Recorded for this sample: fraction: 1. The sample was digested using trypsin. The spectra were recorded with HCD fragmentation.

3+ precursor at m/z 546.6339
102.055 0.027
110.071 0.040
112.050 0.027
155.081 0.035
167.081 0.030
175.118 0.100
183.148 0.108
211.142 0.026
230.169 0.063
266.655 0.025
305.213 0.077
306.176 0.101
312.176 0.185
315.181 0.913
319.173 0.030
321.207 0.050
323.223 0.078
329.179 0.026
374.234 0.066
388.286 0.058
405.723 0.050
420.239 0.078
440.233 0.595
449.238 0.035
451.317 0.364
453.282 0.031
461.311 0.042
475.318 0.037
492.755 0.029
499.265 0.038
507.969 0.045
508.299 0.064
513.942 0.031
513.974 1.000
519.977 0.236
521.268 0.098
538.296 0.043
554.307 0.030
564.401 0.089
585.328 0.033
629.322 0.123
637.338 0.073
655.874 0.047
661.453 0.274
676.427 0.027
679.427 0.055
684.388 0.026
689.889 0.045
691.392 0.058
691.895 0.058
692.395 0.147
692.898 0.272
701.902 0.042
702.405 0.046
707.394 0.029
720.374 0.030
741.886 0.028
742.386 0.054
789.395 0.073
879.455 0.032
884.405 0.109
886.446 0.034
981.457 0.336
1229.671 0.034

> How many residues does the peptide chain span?
It has 8 residues.

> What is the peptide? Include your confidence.
* [+304.2071]-REYGS[+79.9663]PLK[+304.2071] | confident

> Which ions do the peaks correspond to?
451.317: y1
564.401: y2
661.453: y3
461.311: b1
405.723: b4^2
879.455: b5-98
440.233: b5-98^2
513.974: precursor-98^3
102.055: Imm-E
305.213: intact tag

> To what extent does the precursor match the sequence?
Expected m/z 546.6351; deviation -2.2 ppm.

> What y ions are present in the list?
y1, y2 and y3.